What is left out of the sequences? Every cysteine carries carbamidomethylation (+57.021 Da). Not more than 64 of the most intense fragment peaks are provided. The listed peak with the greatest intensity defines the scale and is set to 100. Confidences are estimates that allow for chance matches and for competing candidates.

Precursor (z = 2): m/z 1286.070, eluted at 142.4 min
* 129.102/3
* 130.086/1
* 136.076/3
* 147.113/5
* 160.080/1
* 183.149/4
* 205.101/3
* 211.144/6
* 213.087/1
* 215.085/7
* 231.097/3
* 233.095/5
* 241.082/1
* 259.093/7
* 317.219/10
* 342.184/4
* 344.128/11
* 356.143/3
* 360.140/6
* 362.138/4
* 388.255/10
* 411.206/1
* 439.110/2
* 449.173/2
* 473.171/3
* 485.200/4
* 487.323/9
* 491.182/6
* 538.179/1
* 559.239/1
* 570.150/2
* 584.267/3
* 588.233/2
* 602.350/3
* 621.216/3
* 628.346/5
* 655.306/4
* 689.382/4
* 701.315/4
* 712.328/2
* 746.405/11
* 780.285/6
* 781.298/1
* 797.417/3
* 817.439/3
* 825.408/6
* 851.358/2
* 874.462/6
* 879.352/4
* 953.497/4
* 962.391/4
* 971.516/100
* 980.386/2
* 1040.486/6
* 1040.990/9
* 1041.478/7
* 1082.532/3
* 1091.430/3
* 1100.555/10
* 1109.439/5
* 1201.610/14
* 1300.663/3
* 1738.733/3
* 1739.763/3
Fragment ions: y1-H2O (129.10), y1-NH3 (130.09), imm. Y (136.08), y1 (147.11), PL-CO internal (183.15), PL internal (211.14), b2-H2O (213.09), b2 (231.10), EE-H2O internal (241.08), EE internal (259.09), y3 (317.22), EEP internal (356.14), b3 (360.14), y4 (388.26), PGAGSD internal (485.20), y5 (487.32), y6 (602.35), y7 (689.38), y8 (746.41), y9 (817.44), y10 (874.46), y11-H2O (953.50), y11 (971.52), y12 (1100.56), y13 (1201.61), y14 (1300.66)
Putative peptide: TEEPLM[+15.9949]CAYCVTEPGAGSDVAGIK, 0.99
Molecular formula: C107H171N27O40S3; Source protein: Medium-chain specific acyl-CoA dehydrogenase, mitochondrial (ACADM, P11310); Protein positions: 150-173; Species: Homo sapiens; Precursor neutral mass: 2570.125 Da; Order taken from the database: T1-E2, P4-C10, G22-I23

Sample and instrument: Source organism: Homo sapiens. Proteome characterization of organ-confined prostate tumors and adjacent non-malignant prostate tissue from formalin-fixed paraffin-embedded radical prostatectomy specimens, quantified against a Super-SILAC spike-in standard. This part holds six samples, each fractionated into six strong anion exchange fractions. Sample conditions: material: prostate tissue, FFPE radical prostatectomy; method: Super-SILAC spike-in standard, Q Exactive; extract: whole cell protein extract, FASP digest, SAX fractionation. The experiment used HCD for fragmentation.